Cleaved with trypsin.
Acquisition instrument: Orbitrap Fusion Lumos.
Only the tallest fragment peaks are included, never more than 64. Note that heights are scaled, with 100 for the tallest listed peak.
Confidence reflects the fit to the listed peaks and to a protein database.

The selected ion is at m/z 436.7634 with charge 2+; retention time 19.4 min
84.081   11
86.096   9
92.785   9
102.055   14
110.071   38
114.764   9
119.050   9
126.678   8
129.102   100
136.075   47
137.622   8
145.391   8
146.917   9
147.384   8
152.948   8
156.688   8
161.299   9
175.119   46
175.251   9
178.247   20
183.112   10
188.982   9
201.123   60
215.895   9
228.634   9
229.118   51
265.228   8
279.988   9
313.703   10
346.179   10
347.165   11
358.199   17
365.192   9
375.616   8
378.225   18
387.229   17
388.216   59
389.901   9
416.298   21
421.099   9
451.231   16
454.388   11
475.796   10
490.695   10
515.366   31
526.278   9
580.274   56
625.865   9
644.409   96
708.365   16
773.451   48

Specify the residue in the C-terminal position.
R, arginine.

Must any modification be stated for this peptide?
No modification to report.

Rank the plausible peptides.
VEEVIKR
Certainty: 0.99

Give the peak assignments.
84.08 K-NH3 immonium, 86.10 L/I immonium, 102.06 E immonium, 175.12 y1, 201.12 a2, 229.12 b2, 313.70 y5-H2O²⁺, 378.23 y6-H2O²⁺, 387.23 y6²⁺, 416.30 y3, 515.37 y4, 644.41 y5, 773.45 y6

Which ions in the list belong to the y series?
y1, y3, y4, y5 and y6.

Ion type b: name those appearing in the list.
b2.